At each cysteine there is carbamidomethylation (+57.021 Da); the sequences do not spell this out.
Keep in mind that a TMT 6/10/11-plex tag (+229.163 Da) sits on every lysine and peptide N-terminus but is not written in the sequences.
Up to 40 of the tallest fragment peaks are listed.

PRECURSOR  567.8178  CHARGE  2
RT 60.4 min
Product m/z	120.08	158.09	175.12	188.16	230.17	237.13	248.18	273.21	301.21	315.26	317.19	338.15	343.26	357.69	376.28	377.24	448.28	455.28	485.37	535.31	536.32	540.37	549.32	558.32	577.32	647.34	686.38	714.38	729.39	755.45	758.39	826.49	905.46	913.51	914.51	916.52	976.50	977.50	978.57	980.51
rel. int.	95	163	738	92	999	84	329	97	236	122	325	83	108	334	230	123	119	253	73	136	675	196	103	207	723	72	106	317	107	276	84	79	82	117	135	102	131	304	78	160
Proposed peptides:
- FAEHVFR | 0.99
PTMs: only the fixed ones; Explained intensity: 48%; Bonds covered: 5 of 6; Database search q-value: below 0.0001
Fragment annotation: whole tag = 230.17 | y1+ = 175.12 | b3+ = 577.32 | b4++ = 357.69 | b4+ = 714.38 | y4+ = 558.32 | y1-NH3+ = 158.09 | b1+ = 377.24 | b2+ = 448.28 | a4+ = 686.38 | a3+ = 549.32 | F immonium = 120.08 | y6+ = 758.39 | int AEH = 338.15

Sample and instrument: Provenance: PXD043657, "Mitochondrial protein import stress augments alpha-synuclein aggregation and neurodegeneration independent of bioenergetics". Material from Mus musculus was analysed. The sample: material: spinal cord, Triton X-100 insoluble fraction; extract: 0.5% Triton X-100 insoluble fraction. Proteins were subjected to digestion with trypsin. Instrument of acquisition: Orbitrap Fusion Lumos.